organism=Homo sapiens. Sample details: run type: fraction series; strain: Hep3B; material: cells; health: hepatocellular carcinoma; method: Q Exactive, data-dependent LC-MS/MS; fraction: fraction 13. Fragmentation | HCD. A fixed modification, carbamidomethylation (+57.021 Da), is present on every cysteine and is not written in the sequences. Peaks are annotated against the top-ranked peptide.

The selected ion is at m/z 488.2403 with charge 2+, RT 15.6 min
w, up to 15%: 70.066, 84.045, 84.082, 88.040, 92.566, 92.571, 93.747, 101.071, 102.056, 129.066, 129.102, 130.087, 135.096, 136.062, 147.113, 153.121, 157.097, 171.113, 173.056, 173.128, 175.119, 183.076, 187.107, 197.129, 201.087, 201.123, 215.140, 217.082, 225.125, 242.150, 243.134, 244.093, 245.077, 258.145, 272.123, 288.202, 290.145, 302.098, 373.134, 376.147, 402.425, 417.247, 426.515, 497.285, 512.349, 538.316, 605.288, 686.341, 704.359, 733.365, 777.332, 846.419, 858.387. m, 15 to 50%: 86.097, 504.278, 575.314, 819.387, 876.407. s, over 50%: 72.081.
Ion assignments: 175.12 is y(1) +R | 288.20 is y(2) +L | 417.25 is y(3) +E | 504.28 is y(4) +S | 575.31 is y(5) +A | 704.36 is y(6) +E | 819.39 is y(7) +D | 876.41 is y(8) +G | 157.10 is b(2) +VG | 272.12 is b(3) +D | 686.34 is y(6)-H2O | 858.39 is y(8)-H2O | 129.10 is a(2) | 173.06 is internal GD | 183.08 is internal EA-H2O | 201.09 is internal EA | 215.14 is internal EL-CO | 217.08 is internal SE | 225.13 is internal EL-H2O | 243.13 is internal EL | 245.08 is internal DE | 302.10 is internal GDE | 373.13 is internal GDEA | 72.08 is immonium V | 84.05 is immonium E-H2O | 86.10 is immonium L/I | 88.04 is immonium D | 102.06 is immonium E
Candidate: VGDEASELR
Confidence: confident, 99%
Mods: none | Precursor mass error: -0.9 ppm | Matched intensity: 83% | Source protein: Actin-related protein 2 (ACTR2, P61160) | Residues: 57-65 | Precursor neutral mass: 974.466 Da